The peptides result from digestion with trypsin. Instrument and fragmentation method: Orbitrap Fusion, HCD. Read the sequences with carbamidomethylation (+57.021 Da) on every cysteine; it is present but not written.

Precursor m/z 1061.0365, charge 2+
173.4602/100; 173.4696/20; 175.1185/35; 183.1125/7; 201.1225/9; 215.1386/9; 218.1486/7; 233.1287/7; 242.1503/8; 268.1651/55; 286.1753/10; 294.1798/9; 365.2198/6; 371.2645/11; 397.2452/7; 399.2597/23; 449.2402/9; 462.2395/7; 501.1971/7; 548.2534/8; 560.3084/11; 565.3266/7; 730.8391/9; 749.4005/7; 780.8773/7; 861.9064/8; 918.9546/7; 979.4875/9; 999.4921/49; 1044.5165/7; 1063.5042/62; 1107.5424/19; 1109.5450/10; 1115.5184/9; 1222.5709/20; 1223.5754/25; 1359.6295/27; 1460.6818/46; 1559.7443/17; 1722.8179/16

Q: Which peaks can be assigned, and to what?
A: 175.12 -> y1, 183.11 -> internal-VT-H2O, 201.12 -> internal-VT, 215.14 -> internal-TI, 268.17 -> b3-H2O, 286.18 -> b3, 371.26 -> a4, 399.26 -> b4, 730.84 -> y13^2+, 749.40 -> y7, 861.91 -> y15^2+, 979.49 -> y9, 1107.54 -> y10, 1222.57 -> y11, 1223.58 -> y11 isotope, 1359.63 -> y12, 1460.68 -> y13, 1559.74 -> y14, 1722.82 -> y15

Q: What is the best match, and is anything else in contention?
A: ATIIYVTHDQTEAMTLGTR
ID confidence: confident, 99%

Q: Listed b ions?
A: b3 and b4.

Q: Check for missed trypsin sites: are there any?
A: Zero missed sites.

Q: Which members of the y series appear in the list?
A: y1, y7, y9, y10, y11, y12, y13, y14 and y15.